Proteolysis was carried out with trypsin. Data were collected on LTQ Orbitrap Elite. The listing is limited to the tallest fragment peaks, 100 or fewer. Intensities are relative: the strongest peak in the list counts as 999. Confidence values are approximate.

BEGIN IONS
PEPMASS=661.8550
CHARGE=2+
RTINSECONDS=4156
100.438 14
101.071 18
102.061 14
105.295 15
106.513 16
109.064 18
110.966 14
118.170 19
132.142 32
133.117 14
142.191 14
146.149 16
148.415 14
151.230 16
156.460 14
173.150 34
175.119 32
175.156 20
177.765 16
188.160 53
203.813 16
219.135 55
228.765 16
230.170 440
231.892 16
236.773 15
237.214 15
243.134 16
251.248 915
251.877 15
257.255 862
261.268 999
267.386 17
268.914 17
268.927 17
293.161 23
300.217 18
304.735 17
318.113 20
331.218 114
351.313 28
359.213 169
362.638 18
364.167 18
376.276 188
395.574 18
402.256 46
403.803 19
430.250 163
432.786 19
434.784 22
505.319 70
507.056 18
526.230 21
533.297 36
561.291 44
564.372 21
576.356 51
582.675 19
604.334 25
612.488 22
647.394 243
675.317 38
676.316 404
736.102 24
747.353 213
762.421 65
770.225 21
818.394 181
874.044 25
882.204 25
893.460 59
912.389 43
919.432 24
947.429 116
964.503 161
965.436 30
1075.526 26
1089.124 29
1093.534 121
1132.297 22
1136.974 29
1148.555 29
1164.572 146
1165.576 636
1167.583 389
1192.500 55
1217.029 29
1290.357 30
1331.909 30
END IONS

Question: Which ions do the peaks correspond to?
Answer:
y_1 376.28
y_2 505.32
y_3 576.36
y_4 647.39
y_5 762.42
y_6 893.46
y_7 964.50
b_1 359.21
b_2 430.25
b_3 561.29
b_4 676.32
b_5 747.35
b_6 818.39
b_7 947.43
a_1 331.22
a_2 402.26
a_3 533.30
internal AMD 318.11
cleaved tag 230.17

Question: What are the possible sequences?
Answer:
* [TMT6plex]-EAMDAAEK[TMT6plex]	99%

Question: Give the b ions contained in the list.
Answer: b1, b2, b3, b4, b5, b6 and b7.

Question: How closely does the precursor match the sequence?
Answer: The m/z should be 661.8550 in theory, so the error is +0.1 ppm.

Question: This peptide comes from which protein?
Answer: Calponin-homology (CH) domain-containing protein (MGAL_10B092334B, A0A8B6CEG0), residues 77 to 84 (shared; other genes: 1).

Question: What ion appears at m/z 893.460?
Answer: At m/z 893.460: y_6, corresponding to the last 6 residues (MDAAEK), charge 1+.